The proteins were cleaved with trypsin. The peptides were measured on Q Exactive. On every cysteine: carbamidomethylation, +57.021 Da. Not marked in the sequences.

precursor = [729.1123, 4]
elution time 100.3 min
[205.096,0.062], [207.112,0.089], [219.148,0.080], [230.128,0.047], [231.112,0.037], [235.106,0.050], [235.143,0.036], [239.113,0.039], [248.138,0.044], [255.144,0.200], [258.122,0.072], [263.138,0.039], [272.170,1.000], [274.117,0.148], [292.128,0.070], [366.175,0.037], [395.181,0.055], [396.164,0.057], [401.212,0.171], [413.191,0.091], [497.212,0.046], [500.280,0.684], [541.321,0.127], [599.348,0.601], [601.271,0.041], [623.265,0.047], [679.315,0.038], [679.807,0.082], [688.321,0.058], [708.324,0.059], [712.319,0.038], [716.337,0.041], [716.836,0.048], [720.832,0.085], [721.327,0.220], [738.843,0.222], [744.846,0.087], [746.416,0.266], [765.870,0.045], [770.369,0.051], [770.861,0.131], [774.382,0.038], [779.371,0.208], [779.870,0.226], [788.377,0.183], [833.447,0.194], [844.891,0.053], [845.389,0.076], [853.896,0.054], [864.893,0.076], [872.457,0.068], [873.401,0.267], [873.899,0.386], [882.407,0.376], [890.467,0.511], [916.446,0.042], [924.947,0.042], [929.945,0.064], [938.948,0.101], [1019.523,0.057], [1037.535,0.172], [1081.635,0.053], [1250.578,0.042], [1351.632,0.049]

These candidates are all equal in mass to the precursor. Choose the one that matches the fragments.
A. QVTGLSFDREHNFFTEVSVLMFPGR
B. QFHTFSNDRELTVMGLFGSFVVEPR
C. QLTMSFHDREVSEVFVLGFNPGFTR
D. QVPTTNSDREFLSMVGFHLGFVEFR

Answer B: QFHTFSNDRELTVMGLFGSFVVEPR. The b and y ion matches total 0 for A, 15 for B, 2 for C and 0 for D.

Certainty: 99%
Ions assigned:
272.170  y(2)
401.212  y(3)
500.280  y(4)
599.348  y(5)
746.416  y(6)
833.447  y(7)
890.467  y(8)
1037.535  y(9)
413.191  b(3)
688.321  b(11)²⁺
738.843  b(12)²⁺
788.377  b(13)²⁺
853.896  b(14)²⁺
882.407  b(15)²⁺
938.948  b(16)²⁺
255.144  y(2)-NH3
872.457  y(8)-H2O
1019.523  y(9)-H2O
258.122  b(2)-H2O
395.181  b(3)-H2O
396.164  b(3)-NH3
497.212  b(4)-NH3
623.265  b(10)-NH3²⁺
679.315  b(11)-H2O²⁺
679.807  b(11)-NH3²⁺
779.371  b(13)-H2O²⁺
779.870  b(13)-NH3²⁺
844.891  b(14)-H2O²⁺
845.389  b(14)-NH3²⁺
873.401  b(15)-H2O²⁺
873.899  b(15)-NH3²⁺
929.945  b(16)-H2O²⁺
248.138  a(2)
205.096  internal-FG
207.112  internal-FS-CO
235.106  internal-FS
239.113  internal-HT
274.117  internal-FGS-H2O
292.128  internal-FGS